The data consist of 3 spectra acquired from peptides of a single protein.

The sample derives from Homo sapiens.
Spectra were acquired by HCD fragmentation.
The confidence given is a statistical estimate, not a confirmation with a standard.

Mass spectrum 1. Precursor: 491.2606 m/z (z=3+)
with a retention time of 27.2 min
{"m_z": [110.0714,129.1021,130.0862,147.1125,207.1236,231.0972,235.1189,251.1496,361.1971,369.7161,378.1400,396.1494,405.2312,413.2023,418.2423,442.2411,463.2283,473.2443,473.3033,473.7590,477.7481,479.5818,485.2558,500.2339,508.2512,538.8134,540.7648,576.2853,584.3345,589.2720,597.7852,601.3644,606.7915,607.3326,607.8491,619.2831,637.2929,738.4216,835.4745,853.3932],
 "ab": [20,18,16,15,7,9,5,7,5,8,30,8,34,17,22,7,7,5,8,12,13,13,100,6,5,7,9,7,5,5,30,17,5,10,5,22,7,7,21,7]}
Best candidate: EEHLQPHQVNIK
Confidence: 99%
Assigned peaks:
485.2558,parent-H2O+++
405.2312,y10+++
378.1400,b3-H2O
597.7852,b10-H2O++
418.2423,y7++
619.2831,b5-H2O
835.4745,y7
110.0714,imm(H)
129.1021,y1-H2O
601.3644,y5
130.0862,y1-NH3
147.1125,y1
473.7590,y8-NH3++
231.0972,a2
540.7648,b9-H2O++
369.7161,y6++
473.3033,y4
396.1494,b3
251.1496,HL internal
853.3932,b7-H2O
738.4216,y6
207.1236,PH-CO internal
576.2853,PHQVN internal
538.8134,y9++
637.2929,b5
500.2339,b8++
584.3345,y5-NH3
508.2512,EHLQ internal
235.1189,PH internal
606.7915,b10++
361.1971,y6-NH3++

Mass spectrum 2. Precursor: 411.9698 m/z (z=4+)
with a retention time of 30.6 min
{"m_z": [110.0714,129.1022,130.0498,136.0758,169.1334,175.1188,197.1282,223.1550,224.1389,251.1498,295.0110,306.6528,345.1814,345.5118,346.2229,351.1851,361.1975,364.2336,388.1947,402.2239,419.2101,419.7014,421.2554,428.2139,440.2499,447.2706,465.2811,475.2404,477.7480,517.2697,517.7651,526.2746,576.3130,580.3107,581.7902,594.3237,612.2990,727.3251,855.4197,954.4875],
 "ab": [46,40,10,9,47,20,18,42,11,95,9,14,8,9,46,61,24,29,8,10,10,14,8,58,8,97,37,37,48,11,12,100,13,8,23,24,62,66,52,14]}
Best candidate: HLLTEPVKDHNWR
Confidence: 99%
Assigned peaks:
526.2746,y8++
447.2706,b4-H2O
251.1498,b2
727.3251,y5
612.2990,y4
351.1851,y8+++
428.2139,y6++
855.4197,y6
477.7480,y7++
169.1334,PV-CO internal
346.2229,b3-H2O
110.0714,imm(H)
223.1550,a2
475.2404,y3
465.2811,b4
364.2336,b3
361.1975,y2
594.3237,b5
581.7902,y9-H2O++
175.1188,y1
197.1282,PV internal
419.7014,y6-NH3++
306.6528,y4++
954.4875,y7
576.3130,b5-H2O
517.7651,y8-NH3++
224.1389,b4-H2O++
517.2697,y8-H2O++
419.2101,y6-H2O++
440.2499,PVKD internal

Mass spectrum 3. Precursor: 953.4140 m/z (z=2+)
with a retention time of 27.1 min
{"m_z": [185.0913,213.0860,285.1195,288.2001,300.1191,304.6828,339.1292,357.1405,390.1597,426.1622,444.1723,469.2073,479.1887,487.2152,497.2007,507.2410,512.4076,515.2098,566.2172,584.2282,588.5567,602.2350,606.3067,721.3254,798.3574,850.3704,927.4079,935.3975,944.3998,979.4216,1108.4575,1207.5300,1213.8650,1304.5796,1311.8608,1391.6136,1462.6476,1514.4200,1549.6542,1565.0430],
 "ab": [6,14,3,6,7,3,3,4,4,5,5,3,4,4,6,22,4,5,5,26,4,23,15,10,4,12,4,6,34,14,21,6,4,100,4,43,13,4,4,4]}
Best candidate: PDSGSASPVEEEDVGSSEK
Confidence: 99%
Assigned peaks:
1304.5796,y12
1391.6136,y13
944.3998,parent-H2O++
584.2282,b7-H2O
602.2350,b7
507.2410,y5
1108.4575,y10
606.3067,y6
213.0860,b2
979.4216,y9
1462.6476,y14
850.3704,y8
721.3254,y7
300.1191,b3
185.0913,a2
1207.5300,y11
497.2007,b6-H2O
426.1622,b5-H2O
515.2098,b6
444.1723,b5
927.4079,b10
798.3574,b9
357.1405,b4
487.2152,a6
339.1292,b4-H2O

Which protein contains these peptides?
Tripartite motif-containing protein 16 (TRIM16, O95361).

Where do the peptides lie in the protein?
PDSGSASPVEEEDVGSSEK (32-50), EEHLQPHQVNIK (102-113), HLLTEPVKDHNWR (117-129).

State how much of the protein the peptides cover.
44 of 564 amino acid residues (8%).